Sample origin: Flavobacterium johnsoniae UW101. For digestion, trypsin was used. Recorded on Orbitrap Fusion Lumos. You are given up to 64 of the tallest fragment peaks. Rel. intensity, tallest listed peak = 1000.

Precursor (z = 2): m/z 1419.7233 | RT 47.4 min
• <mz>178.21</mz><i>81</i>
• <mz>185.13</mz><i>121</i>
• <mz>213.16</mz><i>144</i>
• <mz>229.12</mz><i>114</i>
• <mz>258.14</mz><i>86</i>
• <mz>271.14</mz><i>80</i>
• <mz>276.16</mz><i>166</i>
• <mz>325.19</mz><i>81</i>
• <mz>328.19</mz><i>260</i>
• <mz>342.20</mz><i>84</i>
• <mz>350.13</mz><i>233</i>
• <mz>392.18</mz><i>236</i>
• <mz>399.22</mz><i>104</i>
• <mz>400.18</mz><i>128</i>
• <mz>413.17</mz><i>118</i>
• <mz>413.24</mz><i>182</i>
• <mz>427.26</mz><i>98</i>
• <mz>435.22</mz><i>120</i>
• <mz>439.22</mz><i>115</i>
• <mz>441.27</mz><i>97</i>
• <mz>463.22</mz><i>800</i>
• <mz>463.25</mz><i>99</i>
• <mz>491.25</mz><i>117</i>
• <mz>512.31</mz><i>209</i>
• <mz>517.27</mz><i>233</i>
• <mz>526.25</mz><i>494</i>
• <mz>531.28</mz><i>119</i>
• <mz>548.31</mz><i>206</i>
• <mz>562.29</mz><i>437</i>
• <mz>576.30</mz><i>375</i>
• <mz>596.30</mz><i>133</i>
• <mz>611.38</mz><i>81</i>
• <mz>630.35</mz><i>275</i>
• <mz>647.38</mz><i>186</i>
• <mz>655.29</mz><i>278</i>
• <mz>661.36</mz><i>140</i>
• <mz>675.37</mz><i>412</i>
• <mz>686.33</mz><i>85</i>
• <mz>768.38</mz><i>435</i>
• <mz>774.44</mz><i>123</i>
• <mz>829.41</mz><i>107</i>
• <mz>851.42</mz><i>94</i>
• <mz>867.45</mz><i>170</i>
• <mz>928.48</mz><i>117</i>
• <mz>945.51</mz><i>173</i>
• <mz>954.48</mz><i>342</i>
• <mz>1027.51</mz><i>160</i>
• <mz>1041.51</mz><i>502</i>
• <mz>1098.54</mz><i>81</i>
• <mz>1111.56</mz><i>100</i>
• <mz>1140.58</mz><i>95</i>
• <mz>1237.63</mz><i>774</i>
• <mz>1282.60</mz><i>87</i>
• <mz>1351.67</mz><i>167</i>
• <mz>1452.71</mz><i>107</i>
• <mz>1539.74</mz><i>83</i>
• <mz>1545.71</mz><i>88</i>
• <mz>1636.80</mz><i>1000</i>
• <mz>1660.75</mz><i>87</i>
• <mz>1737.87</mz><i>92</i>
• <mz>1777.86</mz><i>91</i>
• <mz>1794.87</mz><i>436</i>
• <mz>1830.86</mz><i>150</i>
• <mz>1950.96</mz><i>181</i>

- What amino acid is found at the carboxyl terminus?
  Lysine (K).

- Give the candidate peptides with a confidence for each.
  LAYDLVVNGVGTPSTNPVSSVLESYEK (prob. 99%)

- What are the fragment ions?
  185.13: b2, 213.16: int LV, 229.12: int DL, 258.14: y2-H2O, 271.14: int VNG, 276.16: y2, 328.19: int DLV, 342.20: int VLE, 350.13: int AYD, 392.18: int YDL, 400.18: int PSTN, 427.26: int DLVV, 435.22: a4, 439.22: y3, 463.22: b4, 491.25: int YDLV, 526.25: y4, 548.31: a5, 576.30: b5, 596.30: int PSTNPV, 647.38: a6, 655.29: y5, 675.37: b6, 768.38: y6, 774.44: b7, 867.45: y7, 928.48: b9-NH3, 945.51: b9, 954.48: y8, 1041.51: y9, 1140.58: y10, 1237.63: y11, 1351.67: y12, 1636.80: y15, 1737.87: y16, 1777.86: y17-NH3, 1794.87: y17, 1950.96: y19

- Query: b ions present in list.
  b2, b4, b5, b6, b7 and b9.

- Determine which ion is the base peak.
  The m/z 1636.80 peak is y15, meaning the last 15 residues (PSTNPVSSVLESYEK), charge 1+.